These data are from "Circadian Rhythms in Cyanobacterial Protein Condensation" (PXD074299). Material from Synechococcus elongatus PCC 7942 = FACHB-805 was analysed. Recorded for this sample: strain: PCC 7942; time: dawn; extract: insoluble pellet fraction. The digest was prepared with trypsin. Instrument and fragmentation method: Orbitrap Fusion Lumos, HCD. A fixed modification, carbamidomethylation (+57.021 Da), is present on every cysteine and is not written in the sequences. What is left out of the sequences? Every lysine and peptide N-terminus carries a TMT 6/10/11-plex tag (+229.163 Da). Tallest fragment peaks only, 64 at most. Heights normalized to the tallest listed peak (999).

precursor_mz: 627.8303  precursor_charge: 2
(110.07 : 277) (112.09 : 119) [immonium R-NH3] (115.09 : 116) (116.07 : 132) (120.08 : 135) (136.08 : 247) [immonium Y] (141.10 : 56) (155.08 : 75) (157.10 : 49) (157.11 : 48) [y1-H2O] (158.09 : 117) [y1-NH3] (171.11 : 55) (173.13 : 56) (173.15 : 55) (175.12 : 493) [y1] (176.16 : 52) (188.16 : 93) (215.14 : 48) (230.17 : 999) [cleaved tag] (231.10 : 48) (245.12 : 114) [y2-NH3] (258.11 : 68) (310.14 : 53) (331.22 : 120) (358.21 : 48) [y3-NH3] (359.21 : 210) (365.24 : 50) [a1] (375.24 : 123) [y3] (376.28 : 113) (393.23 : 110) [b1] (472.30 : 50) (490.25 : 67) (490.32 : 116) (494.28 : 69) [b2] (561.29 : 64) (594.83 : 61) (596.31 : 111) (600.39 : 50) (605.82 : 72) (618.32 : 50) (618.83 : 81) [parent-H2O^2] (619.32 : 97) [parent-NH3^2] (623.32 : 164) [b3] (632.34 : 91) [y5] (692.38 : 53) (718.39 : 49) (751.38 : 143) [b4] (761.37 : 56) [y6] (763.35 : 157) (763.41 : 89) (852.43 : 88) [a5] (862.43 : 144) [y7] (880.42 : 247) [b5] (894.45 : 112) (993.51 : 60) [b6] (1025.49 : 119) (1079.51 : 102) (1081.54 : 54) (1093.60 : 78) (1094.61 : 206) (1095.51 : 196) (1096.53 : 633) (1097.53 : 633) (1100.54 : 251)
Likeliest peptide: YTEQELSR - near certain
Modifications: only the fixed ones
Chemical formula: C51[13C]4H88N13[15N]O19
Intensity explained: 42%
Backbone bonds with an ion: 7 of 7
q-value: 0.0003